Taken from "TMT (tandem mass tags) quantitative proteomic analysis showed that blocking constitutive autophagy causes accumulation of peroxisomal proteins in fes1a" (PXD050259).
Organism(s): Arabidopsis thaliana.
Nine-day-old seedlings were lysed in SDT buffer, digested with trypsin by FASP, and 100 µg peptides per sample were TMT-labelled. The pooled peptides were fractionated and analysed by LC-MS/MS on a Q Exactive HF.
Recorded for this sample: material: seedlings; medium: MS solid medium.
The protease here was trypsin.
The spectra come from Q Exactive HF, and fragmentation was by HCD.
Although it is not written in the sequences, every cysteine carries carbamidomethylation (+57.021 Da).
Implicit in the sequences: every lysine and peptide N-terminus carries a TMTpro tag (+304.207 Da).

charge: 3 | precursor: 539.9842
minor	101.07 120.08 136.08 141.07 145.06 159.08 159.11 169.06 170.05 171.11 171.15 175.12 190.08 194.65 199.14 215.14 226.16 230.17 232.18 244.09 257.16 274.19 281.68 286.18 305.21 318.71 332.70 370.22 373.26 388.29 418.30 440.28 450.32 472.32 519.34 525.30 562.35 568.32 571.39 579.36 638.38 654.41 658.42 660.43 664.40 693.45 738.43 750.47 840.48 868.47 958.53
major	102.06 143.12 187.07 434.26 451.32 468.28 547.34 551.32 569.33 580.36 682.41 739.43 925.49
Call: YTLGEGLEK (confidence 99%)
Share of listed intensity explained: 73%
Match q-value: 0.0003
Measured neutral mass: 1616.931 Da
Ion assignments: 451.32 [y1 +K]; 226.16 [y1++]; 580.36 [y2 +E]; 693.45 [y3 +L]; 750.47 [y4 +G]; 468.28 [b1 +Y]; 569.33 [b2 +T]; 682.41 [b3 +L]; 739.43 [b4 +G]; 868.47 [b5 +E]; 925.49 [b6 +G]; 562.35 [y2-H2O]; 281.68 [y2-H2O++]; 551.32 [b2-H2O]; 664.40 [b3-H2O]; 440.28 [a1]; 654.41 [a3]; 840.48 [a5]; 143.12 [internal LG-CO]; 159.08 [internal GE-CO]; 169.06 [internal GE-H2O]; 171.11 [internal LG]; 187.07 [internal GE]; 215.14 [internal TL]; 244.09 [internal GEG]; 102.06 [immonium E]; 136.08 [immonium Y]; 305.21 [tag ion]